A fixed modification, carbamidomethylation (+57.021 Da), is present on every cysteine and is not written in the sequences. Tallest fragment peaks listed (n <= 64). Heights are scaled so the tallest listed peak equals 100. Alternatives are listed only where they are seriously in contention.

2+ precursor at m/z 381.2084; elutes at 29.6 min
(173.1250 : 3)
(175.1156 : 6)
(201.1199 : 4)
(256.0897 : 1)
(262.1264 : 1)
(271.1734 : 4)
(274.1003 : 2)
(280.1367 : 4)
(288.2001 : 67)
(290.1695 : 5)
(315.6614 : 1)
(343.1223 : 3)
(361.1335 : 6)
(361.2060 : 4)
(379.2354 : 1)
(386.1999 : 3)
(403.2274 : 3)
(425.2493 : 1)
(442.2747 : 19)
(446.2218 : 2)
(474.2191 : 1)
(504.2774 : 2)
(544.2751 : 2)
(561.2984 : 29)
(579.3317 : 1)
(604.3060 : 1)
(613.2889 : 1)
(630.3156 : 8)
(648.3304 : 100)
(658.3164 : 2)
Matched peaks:
y1 +R: 175.1156
y2 +I: 288.2001
y3 +D: 403.2274
y4 +T: 504.2774
y5 +G: 561.2984
y6 +S: 648.3304
b2 +IS: 201.1199
b5 +GTD: 474.2191
y2-17: 271.1734
y3-17: 386.1999
y5-17: 544.2751
y6-18: 630.3156
y6-18(2+): 315.6614
a5: 446.2218
internal GTD-18: 256.0897
internal GTD: 274.1003
internal SGTD: 361.1335
Best hit: ISGTDIR
Estimated probability: 0.99
Modified residues: none
Calculated mass: 760.4079 Da
Mass error: -7.4 ppm
Bonds covered: 6 of 6
Source protein: Internal virion protein (gp36, A9J7C3)
Residues: 722-728
Taxon: Pseudomonas phage
Neutral mass: 760.402 Da

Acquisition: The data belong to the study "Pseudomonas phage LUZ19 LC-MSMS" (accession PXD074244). Source organism: Pseudomonas phage LUZ19. The enzyme used for digestion was trypsin. The measurements were made on impact II.